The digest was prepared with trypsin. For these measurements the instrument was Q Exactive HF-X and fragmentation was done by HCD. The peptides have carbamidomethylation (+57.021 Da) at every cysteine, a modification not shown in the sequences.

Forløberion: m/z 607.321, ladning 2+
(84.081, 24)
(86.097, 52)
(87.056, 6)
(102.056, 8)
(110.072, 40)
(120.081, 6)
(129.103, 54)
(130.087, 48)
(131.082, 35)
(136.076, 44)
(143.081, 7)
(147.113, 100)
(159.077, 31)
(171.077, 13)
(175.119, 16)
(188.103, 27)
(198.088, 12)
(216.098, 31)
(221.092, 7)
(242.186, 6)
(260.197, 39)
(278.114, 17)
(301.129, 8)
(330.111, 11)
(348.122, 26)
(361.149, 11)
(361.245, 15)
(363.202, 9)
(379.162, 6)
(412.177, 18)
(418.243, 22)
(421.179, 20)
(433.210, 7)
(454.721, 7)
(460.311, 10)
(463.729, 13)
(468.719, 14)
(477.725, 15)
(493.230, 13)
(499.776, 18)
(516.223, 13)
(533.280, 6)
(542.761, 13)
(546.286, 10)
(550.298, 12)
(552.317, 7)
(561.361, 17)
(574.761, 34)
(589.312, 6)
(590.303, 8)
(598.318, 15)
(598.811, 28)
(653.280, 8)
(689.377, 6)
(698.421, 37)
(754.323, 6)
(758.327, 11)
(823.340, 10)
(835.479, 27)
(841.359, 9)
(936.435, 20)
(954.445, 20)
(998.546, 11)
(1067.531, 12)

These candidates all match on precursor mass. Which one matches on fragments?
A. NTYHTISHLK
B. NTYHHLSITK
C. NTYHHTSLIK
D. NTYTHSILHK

NTYHHTSLIK, labeled C. Matches (b and y ions) = 14 for A, 14 for B, 20 for C and 9 for D.

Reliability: 99%
Explained peaks:
  147.113 y1
  260.197 y2
  460.311 y4
  561.361 y5
  698.421 y6
  835.479 y7
  418.243 y7++
  998.546 y8
  499.776 y8++
  550.298 y9++
  216.098 b2
  379.162 b3
  516.223 b4
  653.280 b5
  754.323 b6
  841.359 b7
  421.179 b7++
  954.445 b8
  477.725 b8++
  1067.531 b9
  129.103 y1-H2O
  130.087 y1-NH3
  242.186 y2-H2O
  198.088 b2-H2O
  361.149 b3-H2O
  412.177 b7-H2O++
  936.435 b8-H2O
  468.719 b8-H2O++
  87.056 a1
  188.103 a2
  598.318 prec-H2O++
  598.811 prec-NH3++
  301.129 int. YH
  84.081 immonium K-NH3
  86.097 immonium L/I
  110.072 immonium H
  136.076 immonium Y